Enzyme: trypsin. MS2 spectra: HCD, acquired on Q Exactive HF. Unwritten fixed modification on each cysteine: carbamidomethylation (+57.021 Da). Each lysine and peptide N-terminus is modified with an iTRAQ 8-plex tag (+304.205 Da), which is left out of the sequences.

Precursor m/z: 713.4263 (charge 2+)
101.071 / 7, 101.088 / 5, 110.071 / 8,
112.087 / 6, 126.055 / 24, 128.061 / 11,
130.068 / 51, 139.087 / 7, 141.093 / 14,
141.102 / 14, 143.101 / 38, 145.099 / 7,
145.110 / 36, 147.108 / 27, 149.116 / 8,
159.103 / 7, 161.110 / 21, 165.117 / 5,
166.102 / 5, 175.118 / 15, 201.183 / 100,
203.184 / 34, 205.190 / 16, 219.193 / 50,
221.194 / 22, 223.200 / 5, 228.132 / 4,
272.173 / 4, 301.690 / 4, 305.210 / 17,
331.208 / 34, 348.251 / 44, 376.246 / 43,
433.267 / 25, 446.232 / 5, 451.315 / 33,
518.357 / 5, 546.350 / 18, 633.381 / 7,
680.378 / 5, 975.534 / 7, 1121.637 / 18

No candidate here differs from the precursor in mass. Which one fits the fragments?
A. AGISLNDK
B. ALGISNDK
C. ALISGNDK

Choose A, AGISLNDK.

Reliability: 0.99
Explained peaks: a1+ 348.251, b1+ 376.246, y1+ 451.315, b2+ 433.267, b3+ 546.350, whole tag 305.210, b4+ 633.381, b7+ 975.534, a3+ 518.357, y3+ 680.378